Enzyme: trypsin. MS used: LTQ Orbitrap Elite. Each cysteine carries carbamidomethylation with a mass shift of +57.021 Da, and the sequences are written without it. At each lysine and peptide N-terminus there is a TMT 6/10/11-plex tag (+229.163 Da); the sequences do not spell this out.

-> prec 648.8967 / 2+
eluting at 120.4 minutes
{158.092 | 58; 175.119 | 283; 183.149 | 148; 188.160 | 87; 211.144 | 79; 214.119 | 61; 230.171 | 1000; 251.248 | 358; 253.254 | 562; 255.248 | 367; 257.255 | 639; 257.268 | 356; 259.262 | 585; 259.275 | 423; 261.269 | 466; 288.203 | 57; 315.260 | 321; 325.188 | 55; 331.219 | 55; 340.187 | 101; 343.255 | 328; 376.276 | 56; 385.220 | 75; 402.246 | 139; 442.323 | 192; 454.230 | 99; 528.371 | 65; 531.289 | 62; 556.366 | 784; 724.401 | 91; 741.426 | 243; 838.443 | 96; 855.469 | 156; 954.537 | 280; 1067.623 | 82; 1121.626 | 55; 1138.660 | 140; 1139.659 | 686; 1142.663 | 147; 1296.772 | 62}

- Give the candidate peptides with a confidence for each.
  IVNPIENLR - almost certain

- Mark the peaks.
  m/z 230.17: intact tag
m/z 556.37: b3
m/z 343.26: b1
m/z 315.26: a1
m/z 175.12: y1
m/z 954.54: y8
m/z 741.43: y6
m/z 442.32: b2
m/z 855.47: y7
m/z 402.25: y3
m/z 340.19: internal PIE
m/z 454.23: internal NPIE
m/z 838.44: y7-NH3
m/z 724.40: y6-NH3
m/z 385.22: y3-NH3
m/z 528.37: a3
m/z 531.29: y4
m/z 158.09: y1-NH3
m/z 288.20: y2
m/z 325.19: internal NPI